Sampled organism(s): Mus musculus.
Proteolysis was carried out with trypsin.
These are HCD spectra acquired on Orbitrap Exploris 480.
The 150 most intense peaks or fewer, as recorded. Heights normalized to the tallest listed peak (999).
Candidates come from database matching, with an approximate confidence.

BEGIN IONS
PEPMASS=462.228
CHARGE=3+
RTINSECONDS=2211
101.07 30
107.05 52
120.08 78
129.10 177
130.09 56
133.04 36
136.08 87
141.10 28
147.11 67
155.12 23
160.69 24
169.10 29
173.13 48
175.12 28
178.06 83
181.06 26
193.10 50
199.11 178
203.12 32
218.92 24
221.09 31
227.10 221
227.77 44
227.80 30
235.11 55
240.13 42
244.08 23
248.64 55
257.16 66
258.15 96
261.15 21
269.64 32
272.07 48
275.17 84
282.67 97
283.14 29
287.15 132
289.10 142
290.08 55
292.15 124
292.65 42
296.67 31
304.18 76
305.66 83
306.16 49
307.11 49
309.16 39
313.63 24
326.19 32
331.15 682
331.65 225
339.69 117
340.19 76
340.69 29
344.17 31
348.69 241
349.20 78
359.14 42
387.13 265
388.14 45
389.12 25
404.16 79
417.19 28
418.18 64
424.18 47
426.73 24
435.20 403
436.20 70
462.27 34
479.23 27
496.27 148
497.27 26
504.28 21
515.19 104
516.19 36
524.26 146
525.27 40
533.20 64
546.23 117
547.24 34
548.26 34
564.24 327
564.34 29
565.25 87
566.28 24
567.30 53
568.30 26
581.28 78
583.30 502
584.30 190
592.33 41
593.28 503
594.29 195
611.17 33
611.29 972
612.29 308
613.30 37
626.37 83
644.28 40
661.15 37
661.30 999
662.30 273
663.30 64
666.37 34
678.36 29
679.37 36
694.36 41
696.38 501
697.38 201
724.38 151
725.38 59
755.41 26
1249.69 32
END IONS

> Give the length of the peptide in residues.
A total of 11 residues.

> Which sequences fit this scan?
  FRGYSIPEC[Carbamidomethyl]QK, 0.99

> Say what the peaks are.
101.07  imm Q
120.08  imm F
129.10  y1-18
130.09  y1-17
133.04  imm C(cam)
136.08  imm Y
147.11  y1
193.10  int(GY-28)
199.11  int(PE-28)
221.09  int(GY)
227.10  int(PE)
257.16  y2-18
258.15  y2-17
272.07  int(EC[Carbamidomethyl]-18)
275.17  y2
287.15  b2-17
289.10  int(C[Carbamidomethyl]Q)
290.08  int(EC[Carbamidomethyl])
304.18  b2
331.15  y5(2+)
331.65  y5(2+)+i
340.19  int(IPE)
344.17  b3-17
387.13  int(PEC[Carbamidomethyl])
388.14  int(PEC[Carbamidomethyl])+i
417.19  y3-18
418.18  y3-17
435.20  y3
436.20  y3+i
496.27  a4
497.27  a4+i
515.19  int(PEC[Carbamidomethyl]Q)
524.26  b4
525.27  b4+i
546.23  y4-18
547.24  y4-18+i
564.24  y4
565.25  y4+i
583.30  a5
584.30  a5+i
593.28  b5-18
594.29  b5-18+i
611.29  b5
612.29  b5+i
613.30  b5+2i
661.30  y5
662.30  y5+i
696.38  a6
697.38  a6+i
724.38  b6
725.38  b6+i

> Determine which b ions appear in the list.
b2, b4, b5 and b6.

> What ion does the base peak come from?
The ion y5 accounts for m/z 661.30: the last 5 residues (PECQK), charge 1+.

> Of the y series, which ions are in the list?
y1, y2, y3, y4 and y5.